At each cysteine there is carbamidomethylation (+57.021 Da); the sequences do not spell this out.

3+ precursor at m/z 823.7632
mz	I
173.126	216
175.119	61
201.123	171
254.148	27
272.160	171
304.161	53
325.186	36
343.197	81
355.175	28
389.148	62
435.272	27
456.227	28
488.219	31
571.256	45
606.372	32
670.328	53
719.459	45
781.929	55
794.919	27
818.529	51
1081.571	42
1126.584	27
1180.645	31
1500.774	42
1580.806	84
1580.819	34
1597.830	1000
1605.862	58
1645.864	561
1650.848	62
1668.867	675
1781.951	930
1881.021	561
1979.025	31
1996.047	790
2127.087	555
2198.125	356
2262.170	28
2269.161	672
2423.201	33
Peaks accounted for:
| m/z | ion |
|---|---|
| 173.126 | a2 |
| 175.119 | y1 |
| 201.123 | b2 |
| 254.148 | b3-H2O |
| 272.160 | b3 |
| 304.161 | y2 |
| 325.186 | b4-H2O |
| 343.197 | b4 |
| 389.148 | int. AAMD |
| 456.227 | b5-H2O |
| 571.256 | b6-H2O |
| 670.328 | b7-H2O |
| 1500.774 | y14 |
| 1580.806 | y15-NH3 |
| 1597.830 | y15 |
| 1650.848 | y16-H2O |
| 1668.867 | y16 |
| 1781.951 | y17 |
| 1881.021 | y18 |
| 1979.025 | y19-NH3 |
| 1996.047 | y19 |
| 2127.087 | y20 |
| 2198.125 | y21 |
| 2269.161 | y22 |
Match: TVAAMDVLAPGIGEIIGGSQREER (probable)
Elemental formula: C104H177N31O36S
Bond coverage: 11 of 23
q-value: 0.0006
Precursor neutral mass: 2468.268 Da
Order not shown by the fragments: T1-V2, G11-E22

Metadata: The sample was sourced from Enterobacter cloacae. Experimental condition: strain: ATCC 23355; material: cell lysate; extract: streptavidin enrichment of click-labelled proteins. The protein sample was treated with trypsin for digestion. Instrument for these spectra: Q Exactive Plus. The software merged each recognised isotope cluster into one peak at charge 1.